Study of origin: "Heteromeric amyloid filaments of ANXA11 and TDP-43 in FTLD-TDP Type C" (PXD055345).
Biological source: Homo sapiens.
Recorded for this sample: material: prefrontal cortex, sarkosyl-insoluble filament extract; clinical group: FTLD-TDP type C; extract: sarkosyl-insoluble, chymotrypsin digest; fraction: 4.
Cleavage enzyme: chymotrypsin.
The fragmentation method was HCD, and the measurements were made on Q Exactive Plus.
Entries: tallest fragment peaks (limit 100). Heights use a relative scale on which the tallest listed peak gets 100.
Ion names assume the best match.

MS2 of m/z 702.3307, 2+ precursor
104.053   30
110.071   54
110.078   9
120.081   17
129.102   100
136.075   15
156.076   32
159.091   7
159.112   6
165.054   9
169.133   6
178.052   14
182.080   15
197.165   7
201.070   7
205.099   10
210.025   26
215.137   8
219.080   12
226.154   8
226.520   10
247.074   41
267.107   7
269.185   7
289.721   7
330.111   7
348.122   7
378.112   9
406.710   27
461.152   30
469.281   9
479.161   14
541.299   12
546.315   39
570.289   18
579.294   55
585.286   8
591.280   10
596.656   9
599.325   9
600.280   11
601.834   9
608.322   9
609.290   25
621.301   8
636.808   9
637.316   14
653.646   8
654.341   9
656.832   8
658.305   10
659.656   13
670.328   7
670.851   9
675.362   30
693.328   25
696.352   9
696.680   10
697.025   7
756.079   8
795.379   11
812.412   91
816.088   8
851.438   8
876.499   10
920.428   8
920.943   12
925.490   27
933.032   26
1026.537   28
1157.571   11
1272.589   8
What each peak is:
y1 205.099
y4 546.315
y5 675.362
y6 812.412
y6²⁺ 406.710
y7 925.490
y8 1026.537
y9 1157.571
y9²⁺ 579.294
y10 1272.589
y10²⁺ 636.808
b2 247.074
b3 378.112
b4 479.161
b10²⁺ 600.280
y6-NH3 795.379
y9-H2O²⁺ 570.289
b4-H2O 461.152
b10-H2O²⁺ 591.280
a2 219.080
p-H2O²⁺ 693.328
internal-TI 215.137
internal-HE 267.107
internal-DMT-H2O 330.111
internal-DMT 348.122
immonium M 104.053
immonium H 110.071
immonium W 159.091
Peptide call: MDMTIHEGKRW (secure)
Modifications: none
Chemical formula: C60H94N18O17S2
Theoretical neutral mass: 1402.6486 Da
Precursor error: -1.2 ppm
Explained intensity: 52%
Backbone bonds with an ion: 8 of 10
Source protein: Choline dehydrogenase, mitochondrial (CHDH, Q8NE62)
Position in protein: 228-238
Precursor neutral mass: 1402.647 Da